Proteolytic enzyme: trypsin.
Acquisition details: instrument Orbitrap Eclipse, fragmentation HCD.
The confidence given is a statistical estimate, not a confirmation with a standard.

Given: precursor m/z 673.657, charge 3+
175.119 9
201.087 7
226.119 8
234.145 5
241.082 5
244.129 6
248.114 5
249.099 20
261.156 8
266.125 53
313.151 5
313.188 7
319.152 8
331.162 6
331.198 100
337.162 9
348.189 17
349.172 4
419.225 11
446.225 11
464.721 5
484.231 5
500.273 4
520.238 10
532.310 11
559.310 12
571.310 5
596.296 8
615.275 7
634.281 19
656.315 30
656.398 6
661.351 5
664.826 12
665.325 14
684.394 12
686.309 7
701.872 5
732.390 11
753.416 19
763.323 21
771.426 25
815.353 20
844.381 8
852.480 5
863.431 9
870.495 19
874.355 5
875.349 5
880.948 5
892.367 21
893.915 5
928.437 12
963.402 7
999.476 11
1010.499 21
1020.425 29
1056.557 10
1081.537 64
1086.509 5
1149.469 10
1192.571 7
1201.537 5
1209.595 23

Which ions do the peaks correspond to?
349.17	y3
520.24	y5
634.28	y6
763.32	y7
892.37	y8
963.40	y9
1020.43	y10
1149.47	y11
500.27	b4
571.31	b5
684.39	b6
771.43	b7
870.50	b8
1056.56	b10
244.13	y2-H2O
331.16	y3-H2O
874.36	y8-H2O
753.42	b7-H2O
852.48	b8-H2O
656.40	a6

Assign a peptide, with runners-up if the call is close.
KLEEALSVEGAEENGNSDK
Conf.: confident, 99%

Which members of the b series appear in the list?
b4, b5, b6, b7, b8 and b10.

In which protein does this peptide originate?
Protein phosphatase 1G (Ppm1g, A0A8C2ME51), residues 526 to 544 (shared; other genes: 1).